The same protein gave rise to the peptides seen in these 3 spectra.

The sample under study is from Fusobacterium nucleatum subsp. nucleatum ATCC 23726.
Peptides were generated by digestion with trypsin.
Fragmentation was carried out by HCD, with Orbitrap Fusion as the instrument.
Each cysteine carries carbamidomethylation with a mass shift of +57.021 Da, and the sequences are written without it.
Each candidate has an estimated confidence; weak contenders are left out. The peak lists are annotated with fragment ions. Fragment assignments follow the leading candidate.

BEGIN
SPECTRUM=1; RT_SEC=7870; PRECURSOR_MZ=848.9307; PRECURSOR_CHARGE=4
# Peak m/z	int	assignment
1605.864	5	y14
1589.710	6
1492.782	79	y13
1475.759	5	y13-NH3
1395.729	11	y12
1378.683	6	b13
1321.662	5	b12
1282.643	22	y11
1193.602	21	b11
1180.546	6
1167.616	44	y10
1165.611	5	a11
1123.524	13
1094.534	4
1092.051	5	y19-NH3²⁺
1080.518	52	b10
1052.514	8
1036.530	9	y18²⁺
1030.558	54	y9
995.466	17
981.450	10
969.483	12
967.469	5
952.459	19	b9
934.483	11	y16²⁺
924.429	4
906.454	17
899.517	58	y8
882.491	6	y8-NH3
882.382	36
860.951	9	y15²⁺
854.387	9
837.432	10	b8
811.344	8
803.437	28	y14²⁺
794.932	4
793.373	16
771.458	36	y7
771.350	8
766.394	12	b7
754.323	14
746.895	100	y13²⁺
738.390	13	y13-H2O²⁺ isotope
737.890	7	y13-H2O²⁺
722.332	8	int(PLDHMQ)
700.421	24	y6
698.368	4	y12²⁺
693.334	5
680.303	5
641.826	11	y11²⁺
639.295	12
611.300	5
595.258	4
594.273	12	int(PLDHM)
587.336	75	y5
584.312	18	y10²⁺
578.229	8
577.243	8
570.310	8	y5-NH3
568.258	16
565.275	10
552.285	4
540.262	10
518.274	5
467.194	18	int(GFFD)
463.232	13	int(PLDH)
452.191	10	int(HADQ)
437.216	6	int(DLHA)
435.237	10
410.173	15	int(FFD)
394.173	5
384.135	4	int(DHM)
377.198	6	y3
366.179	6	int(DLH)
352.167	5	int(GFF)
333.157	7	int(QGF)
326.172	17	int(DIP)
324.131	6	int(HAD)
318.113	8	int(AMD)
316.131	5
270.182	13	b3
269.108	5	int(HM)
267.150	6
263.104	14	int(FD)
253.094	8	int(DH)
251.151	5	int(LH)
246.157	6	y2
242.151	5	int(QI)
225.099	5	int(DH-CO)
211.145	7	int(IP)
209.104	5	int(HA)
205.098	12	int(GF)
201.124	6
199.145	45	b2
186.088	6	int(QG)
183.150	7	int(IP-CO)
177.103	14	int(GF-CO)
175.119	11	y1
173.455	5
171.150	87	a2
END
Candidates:
#1 VVAMDLHADQIQGFFDIPLDHMQALPLMAR [99%]

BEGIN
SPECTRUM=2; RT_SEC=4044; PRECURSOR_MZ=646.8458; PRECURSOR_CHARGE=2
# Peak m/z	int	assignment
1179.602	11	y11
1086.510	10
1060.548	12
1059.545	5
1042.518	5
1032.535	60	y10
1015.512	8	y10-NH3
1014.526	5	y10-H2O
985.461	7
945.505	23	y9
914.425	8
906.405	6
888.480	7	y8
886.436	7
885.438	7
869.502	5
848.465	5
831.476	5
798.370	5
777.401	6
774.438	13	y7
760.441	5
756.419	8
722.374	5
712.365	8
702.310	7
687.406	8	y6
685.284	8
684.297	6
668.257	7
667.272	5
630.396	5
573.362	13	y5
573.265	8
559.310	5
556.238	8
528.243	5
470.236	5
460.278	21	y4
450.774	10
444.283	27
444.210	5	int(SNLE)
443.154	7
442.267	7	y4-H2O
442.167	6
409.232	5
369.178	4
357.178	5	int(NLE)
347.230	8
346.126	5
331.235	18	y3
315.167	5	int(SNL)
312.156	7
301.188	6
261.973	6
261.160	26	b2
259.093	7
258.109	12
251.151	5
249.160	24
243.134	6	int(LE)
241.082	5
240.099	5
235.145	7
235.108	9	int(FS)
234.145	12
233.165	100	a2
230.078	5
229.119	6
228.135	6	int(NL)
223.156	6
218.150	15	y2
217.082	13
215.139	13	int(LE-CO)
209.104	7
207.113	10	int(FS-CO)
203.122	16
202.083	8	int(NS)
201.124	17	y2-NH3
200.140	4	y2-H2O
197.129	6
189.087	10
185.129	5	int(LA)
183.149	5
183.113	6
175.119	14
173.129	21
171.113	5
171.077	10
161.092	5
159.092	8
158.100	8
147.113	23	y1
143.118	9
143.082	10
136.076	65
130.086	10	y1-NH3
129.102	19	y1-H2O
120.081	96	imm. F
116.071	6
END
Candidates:
#1 IFSGNSNLELAK [99%]

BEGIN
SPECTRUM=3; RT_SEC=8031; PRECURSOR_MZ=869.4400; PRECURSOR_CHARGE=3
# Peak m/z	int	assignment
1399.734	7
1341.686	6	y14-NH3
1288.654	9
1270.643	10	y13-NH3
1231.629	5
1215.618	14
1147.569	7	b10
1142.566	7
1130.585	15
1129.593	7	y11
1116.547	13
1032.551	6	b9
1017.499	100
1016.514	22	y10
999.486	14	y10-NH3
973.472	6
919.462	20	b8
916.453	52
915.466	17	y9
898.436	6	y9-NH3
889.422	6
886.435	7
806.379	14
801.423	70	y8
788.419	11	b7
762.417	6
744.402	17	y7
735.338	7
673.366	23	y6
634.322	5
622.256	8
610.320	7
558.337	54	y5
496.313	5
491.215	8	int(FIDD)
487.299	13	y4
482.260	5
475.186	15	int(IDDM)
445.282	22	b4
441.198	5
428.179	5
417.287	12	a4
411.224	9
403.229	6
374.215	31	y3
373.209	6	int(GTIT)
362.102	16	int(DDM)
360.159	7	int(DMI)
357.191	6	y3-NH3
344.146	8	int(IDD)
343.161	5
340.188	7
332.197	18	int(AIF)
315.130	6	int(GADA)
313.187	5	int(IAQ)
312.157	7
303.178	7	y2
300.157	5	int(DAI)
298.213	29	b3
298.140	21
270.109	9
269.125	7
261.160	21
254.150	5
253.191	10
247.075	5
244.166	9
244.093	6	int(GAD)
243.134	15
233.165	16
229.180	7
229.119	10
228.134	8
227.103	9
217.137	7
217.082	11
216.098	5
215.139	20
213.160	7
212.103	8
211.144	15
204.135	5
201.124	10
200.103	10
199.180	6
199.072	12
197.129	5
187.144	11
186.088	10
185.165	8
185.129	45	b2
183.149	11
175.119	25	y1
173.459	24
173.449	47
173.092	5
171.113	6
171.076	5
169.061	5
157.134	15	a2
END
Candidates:
#1 IAIFIDDMIDTAGTITNGADAIAQR [99%]

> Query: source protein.
Ribose-phosphate pyrophosphokinase (prs, Q8RHM2).

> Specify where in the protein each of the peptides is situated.
IFSGNSNLELAK (9-20), VVAMDLHADQIQGFFDIPLDHMQALPLMAR (127-156), IAIFIDDMIDTAGTITNGADAIAQR (218-242).

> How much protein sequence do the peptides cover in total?
They cover 67 of 316 residues (21%).